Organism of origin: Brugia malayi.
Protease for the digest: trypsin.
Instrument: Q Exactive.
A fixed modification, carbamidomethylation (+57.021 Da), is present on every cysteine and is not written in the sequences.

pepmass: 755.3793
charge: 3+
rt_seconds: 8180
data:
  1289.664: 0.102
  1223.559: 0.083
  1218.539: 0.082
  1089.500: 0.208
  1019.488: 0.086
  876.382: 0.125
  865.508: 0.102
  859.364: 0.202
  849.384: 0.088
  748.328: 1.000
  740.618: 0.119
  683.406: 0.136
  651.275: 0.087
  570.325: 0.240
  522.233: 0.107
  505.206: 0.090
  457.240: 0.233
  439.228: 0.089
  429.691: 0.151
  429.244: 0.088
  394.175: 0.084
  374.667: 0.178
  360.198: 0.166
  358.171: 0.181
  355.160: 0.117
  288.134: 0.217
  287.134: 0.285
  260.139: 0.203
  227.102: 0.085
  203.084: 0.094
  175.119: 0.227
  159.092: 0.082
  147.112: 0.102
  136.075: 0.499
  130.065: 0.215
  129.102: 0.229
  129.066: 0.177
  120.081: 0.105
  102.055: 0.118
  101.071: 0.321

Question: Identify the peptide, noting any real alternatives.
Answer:
* TGQAVIISIYEGGVQPEQCSK	0.99

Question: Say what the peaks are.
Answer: y1 at 147.112; y3 at 394.175; y4 at 522.233; y5 at 651.275; y6 at 748.328; y6^2 at 374.667; y7 at 876.382; y10 at 1089.500; y11 at 1218.539; b3 at 287.134; b4 at 358.171; b5 at 457.240; b6 at 570.325; b7 at 683.406; b13 at 1289.664; y1-H2O at 129.102; y4-NH3 at 505.206; y7-NH3 at 859.364; y7-H2O^2 at 429.691; b5-H2O at 439.228; b9-H2O at 865.508; a5 at 429.244; int(PE) at 227.102; int(QPE) at 355.160; immonium Q at 101.071; immonium E at 102.055; immonium Y at 136.075

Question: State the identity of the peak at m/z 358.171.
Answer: Identity of m/z 358.171: b4 - the first 4 residues (TGQA), charge 1+.

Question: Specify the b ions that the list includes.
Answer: b3, b4, b5, b6, b7 and b13.

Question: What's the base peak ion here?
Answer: The ion y6 accounts for m/z 748.328: the last 6 residues (PEQCSK), charge 1+.